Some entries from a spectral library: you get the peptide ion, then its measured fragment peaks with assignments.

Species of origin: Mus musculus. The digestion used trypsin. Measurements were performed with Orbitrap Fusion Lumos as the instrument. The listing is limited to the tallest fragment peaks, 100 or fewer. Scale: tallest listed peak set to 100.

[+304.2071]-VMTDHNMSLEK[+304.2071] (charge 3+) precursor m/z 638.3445
[
104.053 (4) "M immonium"
110.072 (100) "H immonium"
112.746 (2)
116.062 (2)
170.092 (2)
173.150 (2)
175.120 (4)
202.401 (2)
225.099 (3) "internal DH-28"
230.171 (13)
233.180 (2)
236.068 (3)
246.093 (2) "internal NM"
252.111 (5) "internal HN"
253.095 (3) "internal DH"
305.216 (11) "intact tag"
315.113 (2)
367.140 (2) "internal DHN"
376.292 (4) "a1"
388.291 (4)
404.285 (15) "b1"
418.301 (2)
421.732 (4)
430.737 (15)
435.731 (5) "b5-18^2+"
444.734 (21) "b5^2+"
451.323 (19) "y1"
479.249 (3)
487.760 (6)
492.753 (7) "b6-18^2+"
501.756 (29) "b6^2+"
522.355 (3)
535.325 (9) "b2"
544.773 (3)
562.355 (5) "y2-18"
579.375 (3)
580.367 (21) "y2"
588.282 (4)
593.278 (5)
601.783 (8) "b8-18^2+"
610.319 (2)
610.793 (5) "b8^2+"
623.407 (2)
636.375 (7) "b3"
653.396 (3)
693.448 (12) "y3"
719.399 (4)
733.382 (3)
750.397 (5)
751.401 (84) "b4"
780.484 (16) "y4"
829.450 (2)
829.972 (3)
830.466 (3)
839.458 (3)
847.400 (2)
870.459 (3) "b5-18"
879.490 (2)
888.451 (4)
909.165 (2)
911.522 (6) "y5"
1002.498 (2) "b6"
1008.525 (2)
1025.568 (2) "y6"
1304.513 (2)
1501.797 (3)
1503.786 (2)
1505.819 (3)
1669.470 (2)
]
Certainty: 99%

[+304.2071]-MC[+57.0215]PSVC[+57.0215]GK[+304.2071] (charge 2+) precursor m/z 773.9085
[
110.072 (30)
136.078 (12)
175.121 (13)
230.172 (70)
233.183 (17)
305.215 (71) "intact tag"
323.229 (18)
345.119 (13)
388.288 (17)
408.262 (46) "a1"
436.256 (100) "b1"
451.322 (34) "y1"
480.949 (10)
508.343 (32) "y2"
568.294 (41) "a2"
596.289 (69) "b2"
668.375 (84) "y3"
752.375 (14) "a4"
762.379 (13)
767.430 (20) "y4"
780.377 (31) "b4"
796.402 (15)
821.070 (15)
851.460 (18)
854.481 (17) "y5"
879.458 (19) "b5"
951.526 (73) "y6"
956.439 (12)
979.491 (11)
1111.565 (31) "y7"
1219.577 (14)
1317.667 (13)
1368.276 (12)
1385.686 (16)
1390.715 (37)
1391.663 (65)
1392.711 (41)
]
Certainty: 99%

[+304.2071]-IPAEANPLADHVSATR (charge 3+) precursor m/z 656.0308
[
102.055 (14) "E immonium"
110.072 (45) "H immonium"
112.087 (7) "R-17 immonium"
116.071 (9)
118.574 (6)
120.082 (10)
141.104 (6) "internal PA-28"
145.733 (6)
158.093 (6) "y1-17"
169.097 (6) "internal PA"
173.152 (6)
175.120 (53) "y1"
183.149 (13) "internal PL-28"
186.089 (7) "internal AN"
209.141 (7)
211.144 (6) "internal PL"
230.172 (16)
253.094 (6) "internal DH"
258.181 (7)
272.173 (64)
298.141 (16) "internal PAE"
305.215 (23) "intact tag"
317.412 (6)
323.228 (7)
336.187 (6)
358.221 (11)
387.273 (7)
390.307 (13) "a1"
417.299 (10)
418.300 (100) "b1"
420.240 (7)
423.206 (7)
434.240 (17) "y4"
451.322 (10)
493.206 (5)
533.306 (20) "y5"
533.787 (15) "y10^2+"
553.783 (6)
586.393 (35) "b3"
633.333 (8) "internal PLADHV"
636.345 (12)
670.365 (66) "y6"
715.434 (40) "b4"
750.417 (9)
779.909 (11)
785.397 (19) "y7"
786.464 (21) "b5"
856.426 (50) "y8"
900.512 (22) "b6"
925.455 (9)
969.508 (11) "y9"
1066.568 (32) "y10"
1105.086 (7)
1139.596 (7)
1151.580 (12)
1155.583 (12)
1156.594 (39)
1671.889 (7)
]
Certainty: 99%

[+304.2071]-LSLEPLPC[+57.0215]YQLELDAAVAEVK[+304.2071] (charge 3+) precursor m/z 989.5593
[
101.250 (1)
102.055 (2) "E immonium"
104.040 (1)
115.087 (4)
120.081 (2)
135.762 (2)
136.076 (12) "Y immonium"
167.083 (2)
183.150 (2)
187.073 (2) "internal DA"
197.129 (3)
201.088 (3) "internal AE"
206.956 (2)
225.124 (3) "internal LE-18"
230.097 (8) "internal PC[+57.0215]-28"
230.172 (8)
242.151 (3) "internal QL"
243.136 (6) "internal LE"
258.091 (24) "internal PC[+57.0215]"
292.131 (7) "internal YQ"
300.157 (4) "internal LDA"
305.217 (6) "intact tag"
330.147 (5)
343.203 (2)
371.194 (5) "internal QLE"
377.221 (2)
388.288 (3)
390.305 (3) "a1"
393.162 (5)
406.217 (2)
418.302 (13) "b1"
421.157 (12) "internal PC[+57.0215]Y"
422.759 (4)
438.182 (11)
451.322 (42) "y1"
451.402 (3)
452.160 (5) "internal C[+57.0215]YQ"
468.234 (2)
471.252 (3)
487.317 (2) "b2-18"
505.333 (11) "b2"
521.219 (3)
528.326 (2)
549.216 (31) "internal PC[+57.0215]YQ"
550.389 (23) "y2"
575.556 (2)
590.427 (4) "a3"
600.413 (2) "b3-18"
618.417 (15) "b3"
634.311 (3)
661.422 (4) "y3-18"
662.296 (7) "internal PC[+57.0215]YQL"
679.432 (20) "y3"
719.463 (5) "a4"
746.457 (2)
747.460 (87) "b4"
750.472 (38) "y4"
752.447 (2)
759.358 (4) "internal PLPC[+57.0215]YQ"
774.323 (2)
791.346 (9) "internal PC[+57.0215]YQLE"
809.942 (5)
810.453 (6)
844.514 (18) "b5"
849.538 (15) "y5"
904.432 (2)
920.586 (8) "y6"
920.786 (2)
929.602 (19) "a6"
939.589 (6) "b6-18"
956.597 (4)
957.597 (100) "b6"
991.615 (4) "y7"
992.631 (2)
1001.461 (2)
1019.451 (6)
1106.648 (4) "y8"
1123.660 (2)
1186.676 (2)
1214.687 (5) "b8"
1377.741 (3) "b9"
1506.820 (3)
]
Certainty: 99%

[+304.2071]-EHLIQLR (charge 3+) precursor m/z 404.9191
[
101.071 (4) "Q immonium"
102.055 (2) "E immonium"
110.072 (100) "H immonium"
112.087 (3) "R-17 immonium"
115.087 (2)
116.071 (4)
120.069 (2)
120.081 (9)
156.114 (3)
158.093 (11) "y1-17"
173.150 (1)
175.120 (22) "y1"
196.145 (2)
197.129 (3)
199.181 (5) "internal LI-28"
214.156 (3) "internal IQ-28"
216.114 (1)
217.098 (2)
221.104 (1)
223.156 (4) "internal HL-28"
224.140 (1)
225.124 (2)
227.176 (1) "internal LI"
230.171 (3)
235.108 (4)
242.151 (8) "internal IQ"
243.151 (1)
245.092 (3)
248.195 (1)
249.099 (1)
251.150 (4) "internal HL"
263.160 (4)
264.168 (2)
267.110 (1)
271.144 (4)
271.178 (7) "y2-17"
272.165 (10)
277.157 (2) "b2-18^2+"
285.661 (1)
286.163 (19) "b2^2+"
288.204 (5) "y2"
305.215 (16) "intact tag"
322.243 (1)
328.708 (2)
339.202 (1)
342.707 (2) "b3^2+"
355.236 (4) "internal LIQ"
361.234 (7)
381.225 (5)
382.208 (4)
388.290 (6)
390.249 (3) "y6^2+"
398.252 (3) "y3-18"
399.237 (6)
416.263 (20) "y3"
433.255 (3)
434.259 (77) "b1"
451.321 (10)
461.306 (2)
492.292 (1) "internal HLIQ"
495.301 (1)
512.325 (2) "y4-17"
529.348 (48) "y4"
539.333 (1)
543.322 (11) "a2"
548.337 (7)
549.327 (2)
565.328 (1)
566.339 (3)
570.314 (1)
571.318 (31) "b2"
625.406 (1) "y5-17"
642.432 (27) "y5"
656.404 (1) "a3"
667.409 (1)
684.402 (2) "b3"
695.406 (1)
779.491 (7) "y6"
908.533 (1)
]
Certainty: 99%